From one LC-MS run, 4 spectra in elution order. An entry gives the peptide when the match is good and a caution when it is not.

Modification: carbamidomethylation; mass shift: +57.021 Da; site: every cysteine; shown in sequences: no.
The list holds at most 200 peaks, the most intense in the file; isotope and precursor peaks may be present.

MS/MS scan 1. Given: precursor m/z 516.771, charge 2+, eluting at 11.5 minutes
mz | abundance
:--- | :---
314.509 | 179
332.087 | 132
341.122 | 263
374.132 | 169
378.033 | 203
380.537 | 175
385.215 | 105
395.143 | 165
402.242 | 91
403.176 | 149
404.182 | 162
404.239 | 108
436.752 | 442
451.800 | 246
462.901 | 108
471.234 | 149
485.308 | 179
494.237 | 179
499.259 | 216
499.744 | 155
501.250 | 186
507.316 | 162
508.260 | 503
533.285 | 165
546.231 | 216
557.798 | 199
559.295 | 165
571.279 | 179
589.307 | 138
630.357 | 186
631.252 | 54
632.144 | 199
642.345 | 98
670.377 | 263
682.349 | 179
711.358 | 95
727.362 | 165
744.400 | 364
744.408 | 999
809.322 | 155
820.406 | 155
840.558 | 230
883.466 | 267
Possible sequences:
1. CKNIDLNR [toss-up, 60%]
Fragment annotation: [(385.22, "y3-17"), (402.24, "y3"), (403.18, "b3"), (436.75, "y7^2+"), (499.26, "y4-18"), (630.36, "y5"), (744.40, "y6")]

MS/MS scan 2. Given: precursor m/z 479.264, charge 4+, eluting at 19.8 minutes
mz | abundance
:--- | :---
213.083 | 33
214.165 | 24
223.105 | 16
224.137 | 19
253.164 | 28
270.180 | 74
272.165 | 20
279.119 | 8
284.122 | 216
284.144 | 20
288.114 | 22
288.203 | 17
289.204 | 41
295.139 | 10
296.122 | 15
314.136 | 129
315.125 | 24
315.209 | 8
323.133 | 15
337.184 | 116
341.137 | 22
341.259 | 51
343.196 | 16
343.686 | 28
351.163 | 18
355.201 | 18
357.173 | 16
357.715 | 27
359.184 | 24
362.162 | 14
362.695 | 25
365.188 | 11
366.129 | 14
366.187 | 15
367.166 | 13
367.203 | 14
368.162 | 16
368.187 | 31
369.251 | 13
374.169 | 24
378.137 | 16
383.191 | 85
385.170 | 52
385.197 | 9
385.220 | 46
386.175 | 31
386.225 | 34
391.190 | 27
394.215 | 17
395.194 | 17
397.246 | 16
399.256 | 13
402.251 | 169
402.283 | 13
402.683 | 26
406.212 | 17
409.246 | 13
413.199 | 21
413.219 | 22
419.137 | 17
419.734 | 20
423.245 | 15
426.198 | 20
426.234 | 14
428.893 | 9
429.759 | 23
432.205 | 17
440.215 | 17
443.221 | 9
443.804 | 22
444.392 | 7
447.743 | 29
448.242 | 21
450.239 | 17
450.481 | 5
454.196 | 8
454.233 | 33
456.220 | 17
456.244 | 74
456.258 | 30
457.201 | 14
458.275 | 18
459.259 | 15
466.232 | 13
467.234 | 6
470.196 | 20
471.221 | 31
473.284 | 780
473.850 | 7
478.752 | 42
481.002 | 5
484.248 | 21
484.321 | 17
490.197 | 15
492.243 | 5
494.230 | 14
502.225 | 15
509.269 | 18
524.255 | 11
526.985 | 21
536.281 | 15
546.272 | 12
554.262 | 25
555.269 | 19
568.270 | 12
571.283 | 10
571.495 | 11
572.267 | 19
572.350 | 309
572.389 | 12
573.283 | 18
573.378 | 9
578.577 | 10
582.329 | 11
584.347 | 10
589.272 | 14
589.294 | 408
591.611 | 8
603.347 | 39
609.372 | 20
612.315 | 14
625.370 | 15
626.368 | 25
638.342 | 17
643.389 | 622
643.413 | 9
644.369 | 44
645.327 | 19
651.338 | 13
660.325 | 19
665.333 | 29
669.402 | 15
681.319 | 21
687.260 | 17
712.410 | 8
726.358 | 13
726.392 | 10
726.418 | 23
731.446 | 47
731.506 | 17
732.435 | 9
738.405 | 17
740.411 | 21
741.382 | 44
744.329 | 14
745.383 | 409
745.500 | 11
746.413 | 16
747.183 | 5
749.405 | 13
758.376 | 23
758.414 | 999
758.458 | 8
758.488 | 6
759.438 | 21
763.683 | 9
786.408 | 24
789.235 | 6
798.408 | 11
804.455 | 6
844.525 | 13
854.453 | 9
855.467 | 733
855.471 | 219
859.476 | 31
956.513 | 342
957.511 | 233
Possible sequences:
1. LAEQKIATAETDAINAVR [likely, 65%]
Fragment annotation: [(419.73, "b8-17^2+"), (459.26, "y4"), (572.35, "y5"), (626.37, "y6-17"), (643.39, "y6"), (740.41, "y7-18"), (741.38, "y7-17"), (758.41, "y7"), (957.51, "precursor^2+")]
Apparently also in the isolation window: VIGVPTSER (2+), giving b3 270.18, b4 369.25, y3 391.19, y4 492.24, y5 589.29, y7 745.38

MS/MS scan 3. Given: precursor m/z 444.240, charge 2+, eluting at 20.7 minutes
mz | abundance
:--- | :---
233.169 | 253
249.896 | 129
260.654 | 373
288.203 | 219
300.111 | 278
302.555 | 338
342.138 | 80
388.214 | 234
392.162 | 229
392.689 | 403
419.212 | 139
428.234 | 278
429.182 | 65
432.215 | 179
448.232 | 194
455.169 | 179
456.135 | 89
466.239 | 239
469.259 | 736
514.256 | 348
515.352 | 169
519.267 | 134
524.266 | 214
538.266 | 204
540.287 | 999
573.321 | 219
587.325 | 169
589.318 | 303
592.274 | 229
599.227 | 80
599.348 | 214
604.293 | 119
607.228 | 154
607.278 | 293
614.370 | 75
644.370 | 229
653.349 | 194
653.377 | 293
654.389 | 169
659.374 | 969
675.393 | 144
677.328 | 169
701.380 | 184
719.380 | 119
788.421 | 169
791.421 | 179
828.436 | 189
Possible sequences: no reliable match

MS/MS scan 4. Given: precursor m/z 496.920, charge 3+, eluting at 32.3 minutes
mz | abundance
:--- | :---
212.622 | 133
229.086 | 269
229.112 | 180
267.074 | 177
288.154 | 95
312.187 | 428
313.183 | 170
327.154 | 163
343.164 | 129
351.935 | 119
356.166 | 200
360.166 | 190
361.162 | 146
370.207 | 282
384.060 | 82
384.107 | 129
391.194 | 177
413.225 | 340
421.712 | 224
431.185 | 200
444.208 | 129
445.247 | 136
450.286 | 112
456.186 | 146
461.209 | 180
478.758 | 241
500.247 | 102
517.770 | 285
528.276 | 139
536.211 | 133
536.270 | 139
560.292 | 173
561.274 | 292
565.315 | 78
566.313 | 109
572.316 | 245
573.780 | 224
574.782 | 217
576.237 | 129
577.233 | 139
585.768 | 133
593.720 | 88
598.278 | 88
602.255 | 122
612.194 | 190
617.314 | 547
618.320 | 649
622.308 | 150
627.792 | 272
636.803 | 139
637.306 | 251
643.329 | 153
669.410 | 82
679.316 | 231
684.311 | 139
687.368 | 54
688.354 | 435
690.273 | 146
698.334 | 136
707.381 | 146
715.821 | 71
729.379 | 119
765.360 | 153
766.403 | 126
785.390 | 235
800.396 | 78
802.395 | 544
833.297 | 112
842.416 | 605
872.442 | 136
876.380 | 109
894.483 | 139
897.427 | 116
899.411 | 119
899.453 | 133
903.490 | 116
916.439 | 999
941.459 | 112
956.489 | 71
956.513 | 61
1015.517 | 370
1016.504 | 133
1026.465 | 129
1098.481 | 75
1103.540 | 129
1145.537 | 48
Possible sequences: unidentified
Several fragments fit a peptide of similar m/z: IDIMVNNAGFTHR (3+), giving y3 413.23, y4 560.29, b5 572.32, y5 617.31, y6 688.35, b7 800.40, y7 802.40, y8 916.44

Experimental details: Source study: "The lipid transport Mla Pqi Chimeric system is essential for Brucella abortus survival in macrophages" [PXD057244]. Origin (species): Brucella abortus. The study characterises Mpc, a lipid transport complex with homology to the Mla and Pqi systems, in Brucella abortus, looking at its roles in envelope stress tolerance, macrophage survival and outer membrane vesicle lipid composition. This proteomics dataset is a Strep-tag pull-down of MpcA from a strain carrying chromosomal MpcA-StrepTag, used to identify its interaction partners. Sample conditions: material: cell lysate; extract: Strep-tag affinity pull-down of MpcA (MagStrep XT beads). The enzyme used for digestion was trypsin. The instrument used was timsTOF Pro.